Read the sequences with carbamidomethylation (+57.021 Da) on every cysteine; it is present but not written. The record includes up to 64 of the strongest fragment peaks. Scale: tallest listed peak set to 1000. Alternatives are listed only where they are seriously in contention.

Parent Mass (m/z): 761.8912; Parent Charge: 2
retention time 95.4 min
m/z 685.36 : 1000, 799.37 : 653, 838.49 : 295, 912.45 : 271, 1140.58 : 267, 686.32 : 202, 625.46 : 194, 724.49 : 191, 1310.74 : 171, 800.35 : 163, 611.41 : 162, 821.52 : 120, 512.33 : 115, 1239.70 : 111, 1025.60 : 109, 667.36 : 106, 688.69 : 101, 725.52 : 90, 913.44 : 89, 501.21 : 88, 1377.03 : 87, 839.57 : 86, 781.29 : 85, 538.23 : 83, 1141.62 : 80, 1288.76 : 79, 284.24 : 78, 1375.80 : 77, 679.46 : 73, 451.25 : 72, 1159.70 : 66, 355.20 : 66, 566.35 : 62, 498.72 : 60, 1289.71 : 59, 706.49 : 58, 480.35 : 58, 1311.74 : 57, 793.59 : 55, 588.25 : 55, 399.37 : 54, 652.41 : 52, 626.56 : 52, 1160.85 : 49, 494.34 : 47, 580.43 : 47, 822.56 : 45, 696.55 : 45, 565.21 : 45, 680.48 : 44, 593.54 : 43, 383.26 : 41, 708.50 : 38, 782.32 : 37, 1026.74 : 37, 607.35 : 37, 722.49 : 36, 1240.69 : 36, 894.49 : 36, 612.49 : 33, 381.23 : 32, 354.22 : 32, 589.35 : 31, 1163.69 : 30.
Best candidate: VLAVDLLNPSHESE
P(correct): 99%
Elemental formula: C66H107N17O24
Bonds covered: 12 of 13
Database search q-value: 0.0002
Protein: Small ribosomal subunit protein eS27 (rps27, O74330)
Organism: Schizosaccharomyces pombe
Order taken from the database: V1-L2
Fragment assignments: 685.36 y6, 799.37 y7, 838.49 b8, 912.45 y8, 1140.58 y10, 686.32 y6 iso1, 724.49 b7, 1310.74 y12, 800.35 y7 iso1, 611.41 b6, 821.52 b8-17, 1239.70 y11, 1025.60 y9, 667.36 y6-18, 688.69 b13(2+), 725.52 b7 iso1, 913.44 y8 iso1, 501.21 y4, 839.57 b8 iso1, 781.29 y7-18, 1288.76 b12, 284.24 b3, 1375.80 b13, 1159.70 b11, 1289.71 b12 iso1, 706.49 b7-18, 480.35 b5-18, 1311.74 y12 iso1, 588.25 y5, 1160.85 b11 iso1, 822.56 b8-17 iso1, 696.55 a7, 593.54 b6-18, 383.26 b4, 1026.74 y9 iso1, 1240.69 y11 iso1, 894.49 y8-18, 612.49 b6 iso1

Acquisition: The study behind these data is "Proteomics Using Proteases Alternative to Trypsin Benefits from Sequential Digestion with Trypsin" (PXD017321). Material from Schizosaccharomyces pombe OY26 was analysed. Sample conditions: strain: oy26; material: whole cell lysate; extract: in-gel digest with GluC. Protein cleavage by Glu-C. Instrument: LTQ Orbitrap Elite, CID. Fragment m/z values are accurate only to about 0.5.